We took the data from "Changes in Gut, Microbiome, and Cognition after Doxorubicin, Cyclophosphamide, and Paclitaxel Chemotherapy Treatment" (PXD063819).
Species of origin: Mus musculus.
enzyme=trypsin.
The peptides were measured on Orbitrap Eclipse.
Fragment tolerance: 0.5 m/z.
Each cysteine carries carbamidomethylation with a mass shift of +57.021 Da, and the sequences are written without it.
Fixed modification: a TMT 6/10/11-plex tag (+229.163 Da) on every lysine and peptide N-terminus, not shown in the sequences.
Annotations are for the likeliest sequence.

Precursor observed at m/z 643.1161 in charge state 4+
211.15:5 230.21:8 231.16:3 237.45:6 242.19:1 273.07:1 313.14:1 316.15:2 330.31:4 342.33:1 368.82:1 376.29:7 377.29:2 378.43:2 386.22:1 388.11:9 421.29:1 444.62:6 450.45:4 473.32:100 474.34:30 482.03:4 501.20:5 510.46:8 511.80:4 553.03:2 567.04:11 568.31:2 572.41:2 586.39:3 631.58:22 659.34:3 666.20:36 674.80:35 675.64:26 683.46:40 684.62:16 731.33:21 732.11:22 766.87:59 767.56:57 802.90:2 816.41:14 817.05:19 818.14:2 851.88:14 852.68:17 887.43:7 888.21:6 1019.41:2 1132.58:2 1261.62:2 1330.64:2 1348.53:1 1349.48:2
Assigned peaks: y2 at 473.32, b12^2+ at 766.87, y4 at 683.46, b10^2+ at 674.80, y2 isotope at 474.34, b9^2+ at 631.58, b11^2+ at 731.33, y4 isotope at 684.62, b13^2+ at 816.41, b14^2+ at 851.88, b8^2+ at 567.04, y1 at 376.29, b15^2+ at 887.43, y2^2+ at 237.45, b4^2+ at 330.31, b4 at 659.34, y3 at 586.39, y1 isotope at 377.29
Peptide call: RGTDECAIESIAVAAIPIPK
Probability: 99%
Mods: only the fixed ones | Formula: C107[13C]8H195N27[15N]2O34S | Monoisotopic mass: 2568.4351 Da | Precursor mass error: +0.1 ppm | Share of listed intensity explained: 59% | Bonds covered: 13 of 19 | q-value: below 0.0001 | Order not shown by the fragments: R1-D4, E5-I8